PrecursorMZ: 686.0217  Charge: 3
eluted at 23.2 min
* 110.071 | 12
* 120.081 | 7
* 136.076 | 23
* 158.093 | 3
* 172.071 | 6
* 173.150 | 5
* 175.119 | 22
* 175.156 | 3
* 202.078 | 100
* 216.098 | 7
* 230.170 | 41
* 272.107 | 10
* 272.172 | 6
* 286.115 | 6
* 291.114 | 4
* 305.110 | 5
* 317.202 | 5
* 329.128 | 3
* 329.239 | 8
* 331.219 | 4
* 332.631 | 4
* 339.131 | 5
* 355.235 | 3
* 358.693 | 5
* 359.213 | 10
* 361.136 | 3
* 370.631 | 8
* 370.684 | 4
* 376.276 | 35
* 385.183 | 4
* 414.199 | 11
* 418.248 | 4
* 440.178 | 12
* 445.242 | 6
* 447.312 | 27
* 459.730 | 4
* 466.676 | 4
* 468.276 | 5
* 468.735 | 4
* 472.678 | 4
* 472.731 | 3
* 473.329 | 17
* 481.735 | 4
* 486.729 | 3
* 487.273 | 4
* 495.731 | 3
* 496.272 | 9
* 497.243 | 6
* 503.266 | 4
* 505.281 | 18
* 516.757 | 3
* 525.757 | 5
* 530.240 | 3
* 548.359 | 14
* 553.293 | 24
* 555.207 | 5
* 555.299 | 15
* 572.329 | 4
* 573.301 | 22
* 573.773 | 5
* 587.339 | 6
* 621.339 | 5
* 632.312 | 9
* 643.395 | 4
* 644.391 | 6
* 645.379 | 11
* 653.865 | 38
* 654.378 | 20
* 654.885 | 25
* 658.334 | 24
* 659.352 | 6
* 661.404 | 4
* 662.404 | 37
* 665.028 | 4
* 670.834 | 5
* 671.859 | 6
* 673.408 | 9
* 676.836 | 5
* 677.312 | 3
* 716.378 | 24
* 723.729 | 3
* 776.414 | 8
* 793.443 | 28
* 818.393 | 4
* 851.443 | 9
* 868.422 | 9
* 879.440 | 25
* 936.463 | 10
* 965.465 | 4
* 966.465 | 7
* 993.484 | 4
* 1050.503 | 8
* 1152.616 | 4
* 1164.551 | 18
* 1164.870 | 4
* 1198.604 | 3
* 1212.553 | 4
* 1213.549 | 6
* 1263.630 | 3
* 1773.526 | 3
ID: [+229.1629]-STSPGGYGGGNVMNTAK[+229.1629]
ID confidence: 99%
Mods: a TMT 6/10/11-plex tag on the N-terminus and a TMT 6/10/11-plex tag on K17
Monoisotopic mass: 2055.0461 Da
Precursor mass error: -1.4 ppm
Share of listed intensity explained: 36%
Bond coverage: 15 of 16
Fragment matches:
m/z 136.076: Imm-Y
m/z 172.071: internal GGG
m/z 230.170: cleaved tag
m/z 286.115: internal GGGN
m/z 317.202: b_1
m/z 376.276: y_1
m/z 418.248: b_2
m/z 447.312: y_2
m/z 487.273: b_3-H2O
m/z 505.281: b_3
m/z 548.359: y_3
m/z 644.391: y_4-H2O
m/z 645.379: y_4-NH3
m/z 659.352: b_5
m/z 662.404: y_4
m/z 716.378: b_6
m/z 776.414: y_5-NH3
m/z 793.443: y_5
m/z 851.443: a_7
m/z 879.440: b_7
m/z 936.463: b_8
m/z 993.484: b_9
m/z 1050.503: b_10
m/z 1164.551: b_11

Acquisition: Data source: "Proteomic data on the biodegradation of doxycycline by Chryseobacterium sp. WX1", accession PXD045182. This sample is of Chryseobacterium sp. P567 origin. Sample details: strain: WX1; material: cells; time: 24 h; medium: doxycycline degradation medium. The enzyme used for digestion was trypsin. MS instrument: Orbitrap Exploris 480 | fragmentation: HCD.